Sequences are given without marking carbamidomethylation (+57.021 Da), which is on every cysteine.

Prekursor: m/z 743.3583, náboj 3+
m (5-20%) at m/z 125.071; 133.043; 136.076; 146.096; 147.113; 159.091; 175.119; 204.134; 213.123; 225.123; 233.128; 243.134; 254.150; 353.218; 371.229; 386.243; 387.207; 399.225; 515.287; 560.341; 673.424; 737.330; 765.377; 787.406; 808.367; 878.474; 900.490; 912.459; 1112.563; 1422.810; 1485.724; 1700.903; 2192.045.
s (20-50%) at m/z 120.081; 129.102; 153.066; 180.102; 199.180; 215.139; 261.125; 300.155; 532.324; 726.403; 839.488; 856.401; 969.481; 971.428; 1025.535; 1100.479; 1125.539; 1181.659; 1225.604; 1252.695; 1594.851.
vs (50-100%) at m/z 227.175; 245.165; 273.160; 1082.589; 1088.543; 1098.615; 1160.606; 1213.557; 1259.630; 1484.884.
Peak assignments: 175.12 = y1 +R, 532.32 = y4 +PIF, 726.40 = y6 +GH, 839.49 = y7 +L, 1082.59 = y9 +GW, 1181.66 = y10 +V, 1252.70 = y11 +A, 1422.81 = y13 +GI, 1594.85 = y15 +GD, 912.46 = y17++ +DN, 153.07 = b2-H2O, 120.08 = immonium F, 159.09 = immonium W
Top candidate: [+42.0106]-AGSM[+15.9949]DNGDGIAVGWLGHPIFR
Reliability: 80%
Next best: other (confidence 20%)
Measured neutral mass: 2227.053 Da

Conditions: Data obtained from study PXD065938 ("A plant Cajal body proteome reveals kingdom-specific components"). The sample was prepared from Nicotiana benthamiana. The sample: material: leaf nuclear fractions and isolated Cajal bodies; extract: fluorescence-activated sorted nuclei and particles, crosslink reversed; method: label-free, Orbitrap Exploris 480, top20 HCD; pooled peak list. Digestion of the proteins employed trypsin. Note that fragments of known charge are reported as if singly charged.